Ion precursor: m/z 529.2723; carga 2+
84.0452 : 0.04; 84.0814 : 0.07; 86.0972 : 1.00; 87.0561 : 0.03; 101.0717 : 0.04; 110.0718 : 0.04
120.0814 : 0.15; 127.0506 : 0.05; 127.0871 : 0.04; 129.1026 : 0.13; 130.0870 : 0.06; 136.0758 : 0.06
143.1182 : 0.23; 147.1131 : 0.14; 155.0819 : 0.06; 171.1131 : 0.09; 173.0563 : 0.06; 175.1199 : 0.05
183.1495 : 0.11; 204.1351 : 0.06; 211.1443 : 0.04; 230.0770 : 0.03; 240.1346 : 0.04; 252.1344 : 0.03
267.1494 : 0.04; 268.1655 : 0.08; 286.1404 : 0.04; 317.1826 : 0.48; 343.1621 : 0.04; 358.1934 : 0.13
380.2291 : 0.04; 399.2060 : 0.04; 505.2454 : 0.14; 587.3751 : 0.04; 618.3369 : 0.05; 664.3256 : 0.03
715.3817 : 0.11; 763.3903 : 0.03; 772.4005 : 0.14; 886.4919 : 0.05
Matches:
* GDLGPIGMP(+15.99)GK (prob. 50%)
* GDLGPIGM(+15.99)PGK (prob. 45%)
Too few site-determining ions to place the modification firmly.
Measured neutral mass: 1056.530 Da
Peak identities for the first candidate: 147.1131 y1, 204.1351 y2, 317.1826 y3, 505.2454 y5, 715.3817 y7, 358.1934 y7++, 772.4005 y8, 173.0563 b2, 286.1404 b3, 343.1621 b4, 129.1026 y1-H2O, 130.0870 y1-NH3, 127.0871 int(GP-CO), 143.1182 int(LG-CO), 155.0819 int(GP), 171.1131 int(LG), 183.1495 int(PI-CO), 211.1443 int(PI), 268.1655 int(LGP), 399.2060 int(PIGM), 84.0814 imm K-NH3, 86.0972 imm L/I

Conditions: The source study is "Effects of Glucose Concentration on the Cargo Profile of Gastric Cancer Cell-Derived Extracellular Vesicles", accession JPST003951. Organism: Mus musculus. Recorded for this sample: strain: GAN-KP gastric cancer cells; material: extracellular vesicles from conditioned medium. Cleaved with trypsin. Instrument for these spectra: Q Exactive.